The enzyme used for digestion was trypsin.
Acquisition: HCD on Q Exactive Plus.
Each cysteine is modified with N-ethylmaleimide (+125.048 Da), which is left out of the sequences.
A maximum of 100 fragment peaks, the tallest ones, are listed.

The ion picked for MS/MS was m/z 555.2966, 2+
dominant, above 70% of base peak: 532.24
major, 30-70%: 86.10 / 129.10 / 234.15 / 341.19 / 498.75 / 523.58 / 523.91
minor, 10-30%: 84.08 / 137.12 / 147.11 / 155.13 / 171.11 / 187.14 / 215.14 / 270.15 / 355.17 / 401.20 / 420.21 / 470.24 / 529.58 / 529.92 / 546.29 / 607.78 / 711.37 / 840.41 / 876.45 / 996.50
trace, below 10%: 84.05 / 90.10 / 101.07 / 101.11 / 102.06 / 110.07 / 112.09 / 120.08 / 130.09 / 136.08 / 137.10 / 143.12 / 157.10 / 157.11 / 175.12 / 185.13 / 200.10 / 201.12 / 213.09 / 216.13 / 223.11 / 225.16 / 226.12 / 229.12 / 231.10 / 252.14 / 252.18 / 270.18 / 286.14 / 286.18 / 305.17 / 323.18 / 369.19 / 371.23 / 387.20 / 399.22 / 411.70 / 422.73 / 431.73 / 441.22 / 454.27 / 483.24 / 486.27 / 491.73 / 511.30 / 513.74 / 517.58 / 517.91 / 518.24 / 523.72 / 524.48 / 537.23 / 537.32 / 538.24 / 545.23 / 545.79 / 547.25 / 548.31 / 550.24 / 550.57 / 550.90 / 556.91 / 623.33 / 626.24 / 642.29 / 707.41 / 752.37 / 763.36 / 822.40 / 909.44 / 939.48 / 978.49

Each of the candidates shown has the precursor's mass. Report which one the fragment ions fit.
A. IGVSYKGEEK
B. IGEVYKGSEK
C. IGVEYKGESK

The answer is IGVEYKGESK, option C. Matched fragment ions of the b and y series: 8 for A, 10 for B and 14 for C.

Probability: 99%
Labelled peaks:
86.10 imm(L/I)
498.75 y9++
234.15 y2
129.10 y1-H2O
996.50 y9
840.41 y7
470.24 y8++
171.11 b2
711.37 y6
147.11 y1
84.08 imm(K-NH3)
876.45 b8
420.21 y4
546.29 precursor-H2O++
270.18 b3
939.48 y8
548.31 y5
102.06 imm(E)
130.09 y1-NH3
411.70 y7-H2O++
216.13 y2-H2O
399.22 b4
822.40 y7-H2O
84.05 imm(E-H2O)
136.08 imm(Y)
143.12 a2
286.14 internal GVE
978.49 y9-H2O
371.23 a4
101.11 imm(K)